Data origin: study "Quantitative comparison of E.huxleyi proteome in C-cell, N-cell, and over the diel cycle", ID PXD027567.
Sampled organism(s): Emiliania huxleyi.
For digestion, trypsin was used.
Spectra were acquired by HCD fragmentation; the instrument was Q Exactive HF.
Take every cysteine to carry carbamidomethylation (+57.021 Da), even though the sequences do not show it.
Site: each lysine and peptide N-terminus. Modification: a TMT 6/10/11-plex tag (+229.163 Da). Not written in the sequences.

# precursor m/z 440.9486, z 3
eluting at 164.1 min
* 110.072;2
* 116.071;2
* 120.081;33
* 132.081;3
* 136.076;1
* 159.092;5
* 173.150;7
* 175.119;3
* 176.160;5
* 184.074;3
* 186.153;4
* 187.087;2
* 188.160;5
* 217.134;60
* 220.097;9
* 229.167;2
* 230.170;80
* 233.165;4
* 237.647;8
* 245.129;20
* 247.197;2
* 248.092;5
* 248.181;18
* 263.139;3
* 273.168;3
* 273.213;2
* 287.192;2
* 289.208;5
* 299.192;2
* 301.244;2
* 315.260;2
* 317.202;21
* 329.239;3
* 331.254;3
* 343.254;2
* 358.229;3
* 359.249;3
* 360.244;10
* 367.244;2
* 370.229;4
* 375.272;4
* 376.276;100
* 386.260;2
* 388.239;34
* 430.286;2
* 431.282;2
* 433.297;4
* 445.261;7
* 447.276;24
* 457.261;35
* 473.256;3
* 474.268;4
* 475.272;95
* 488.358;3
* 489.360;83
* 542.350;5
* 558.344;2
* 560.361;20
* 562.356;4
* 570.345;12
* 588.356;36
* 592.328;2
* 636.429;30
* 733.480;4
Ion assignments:
376.28 y1
489.36 y2
636.43 y3
733.48 y4
367.24 y4^2
317.20 b1
388.24 b2
475.27 b3
588.36 b4
359.25 y1-NH3
370.23 b2-H2O
457.26 b3-H2O
570.35 b4-H2O
289.21 a1
360.24 a2
447.28 a3
560.36 a4
217.13 int(PF-CO)
245.13 int(PF)
120.08 immonium F
230.17 intact tag
Peptide call: SASIPFLK
Match probability: 0.99
Theoretical neutral mass: 1319.8219 Da | Error: +1.6 ppm | Intensity explained: 81% | Cleavages seen: 7 of 7 | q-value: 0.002 | Observed mass: 1319.824 Da | Residues whose order the peaks leave open: none